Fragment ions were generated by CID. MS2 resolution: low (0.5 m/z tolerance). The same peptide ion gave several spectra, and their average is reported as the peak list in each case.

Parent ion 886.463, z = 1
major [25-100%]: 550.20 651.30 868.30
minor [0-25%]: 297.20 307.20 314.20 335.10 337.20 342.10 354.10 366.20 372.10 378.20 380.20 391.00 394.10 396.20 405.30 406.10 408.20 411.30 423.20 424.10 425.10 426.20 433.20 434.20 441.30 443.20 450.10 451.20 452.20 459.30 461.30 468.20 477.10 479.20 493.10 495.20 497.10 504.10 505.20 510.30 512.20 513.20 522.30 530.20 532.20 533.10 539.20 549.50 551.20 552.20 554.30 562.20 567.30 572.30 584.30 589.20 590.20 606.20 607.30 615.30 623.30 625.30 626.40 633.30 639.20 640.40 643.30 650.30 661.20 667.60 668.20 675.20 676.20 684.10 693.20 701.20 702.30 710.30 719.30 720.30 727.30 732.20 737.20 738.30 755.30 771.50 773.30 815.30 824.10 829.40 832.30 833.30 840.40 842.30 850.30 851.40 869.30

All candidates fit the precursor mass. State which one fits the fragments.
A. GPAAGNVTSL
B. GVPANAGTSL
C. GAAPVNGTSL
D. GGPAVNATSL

Answer A: GPAAGNVTSL.

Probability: 99%
Annotated peaks:
b7-NH3	550.20
b7-NH3 M+1	551.20
b7	567.30
b8-H2O	650.30
b8-NH3	651.30
y7	661.20
b8	668.20
b9-H2O	737.20
b9	755.30
prec-H2O	868.30